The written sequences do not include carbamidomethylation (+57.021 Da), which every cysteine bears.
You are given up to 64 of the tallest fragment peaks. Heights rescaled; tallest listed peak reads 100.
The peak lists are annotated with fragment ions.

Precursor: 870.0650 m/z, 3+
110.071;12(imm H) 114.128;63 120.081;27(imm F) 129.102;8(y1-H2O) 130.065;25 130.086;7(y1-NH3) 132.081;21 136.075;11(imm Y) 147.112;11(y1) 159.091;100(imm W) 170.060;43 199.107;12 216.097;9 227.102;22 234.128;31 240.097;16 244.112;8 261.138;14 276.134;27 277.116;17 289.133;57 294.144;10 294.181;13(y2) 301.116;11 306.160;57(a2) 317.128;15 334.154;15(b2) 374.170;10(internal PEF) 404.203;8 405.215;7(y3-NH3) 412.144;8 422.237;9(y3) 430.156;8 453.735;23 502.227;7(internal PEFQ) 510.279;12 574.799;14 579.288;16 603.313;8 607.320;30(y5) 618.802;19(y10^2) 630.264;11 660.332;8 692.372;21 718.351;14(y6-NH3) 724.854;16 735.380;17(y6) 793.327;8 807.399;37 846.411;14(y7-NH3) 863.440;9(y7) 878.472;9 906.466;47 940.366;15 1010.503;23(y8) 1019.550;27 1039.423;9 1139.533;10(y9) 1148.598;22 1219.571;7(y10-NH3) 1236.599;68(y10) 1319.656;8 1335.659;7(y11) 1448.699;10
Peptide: WFNTNYHYM(+15.99)VPEFQQGQQFK
How sure: secure, 99%
Close rivals: -
Mods: oxidation on M9
Precursor error: +3.5 ppm
Cleavages seen: 11 of 19
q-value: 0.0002
Measured neutral mass: 2607.173 Da
Stretches of unproven order: W1-F2, N3-M9, G16-Q17

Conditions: Digest: trypsin. The mass spectrometer used was Q Exactive, with HCD as the fragmentation method.